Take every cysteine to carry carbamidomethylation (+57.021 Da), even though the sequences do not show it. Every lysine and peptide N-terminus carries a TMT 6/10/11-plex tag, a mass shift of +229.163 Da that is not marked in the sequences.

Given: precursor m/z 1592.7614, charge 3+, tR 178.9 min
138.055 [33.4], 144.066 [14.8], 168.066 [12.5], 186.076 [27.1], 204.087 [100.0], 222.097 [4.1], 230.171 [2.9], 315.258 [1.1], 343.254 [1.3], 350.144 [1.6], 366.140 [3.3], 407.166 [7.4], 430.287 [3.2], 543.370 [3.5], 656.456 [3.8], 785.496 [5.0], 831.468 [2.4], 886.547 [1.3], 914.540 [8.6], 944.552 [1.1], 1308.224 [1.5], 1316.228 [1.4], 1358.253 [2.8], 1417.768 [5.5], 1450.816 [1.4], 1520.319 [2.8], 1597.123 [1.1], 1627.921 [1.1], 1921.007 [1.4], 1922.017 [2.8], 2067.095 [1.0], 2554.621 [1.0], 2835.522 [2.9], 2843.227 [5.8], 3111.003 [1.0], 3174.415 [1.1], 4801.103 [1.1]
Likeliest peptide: LSLLEEPGNGTFTVILNQLTSR carrying about 2143 Da of N-glycan of unsettled composition, taking the precursor as the M+2 isotope peak (90%)
Assignments: y7 at 831.47 | y8 at 944.55 | b1 at 343.25 | b2 at 430.29 | b3 at 543.37 | b4 at 656.46 | b5 at 785.50 | b6 at 914.54 | a1 at 315.26 | a6 at 886.55 | ox HexNAc fragment at 138.06 | ox HexNAc fragment at 144.07 | ox HexNAc-2H2O at 168.07 | ox HexNAc-H2O at 186.08 | ox HexNAc at 204.09 | ox HexHexNAc at 366.14 | Y0 2+ at 1316.23 | Y1 2+ at 1417.77 | tag ion at 230.17

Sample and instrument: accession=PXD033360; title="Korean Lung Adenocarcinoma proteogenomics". Derived from Homo sapiens. Conditions of this sample: material: lung tissue; clinical group: never-smoker lung adenocarcinoma without EGFR or ALK alteration; extract: tryptic peptides, high-pH reversed-phase fraction, global proteome; fraction: 18. The peptides come from proteins digested with trypsin. Mass spectrometer: Q Exactive. Fragmentation method: HCD.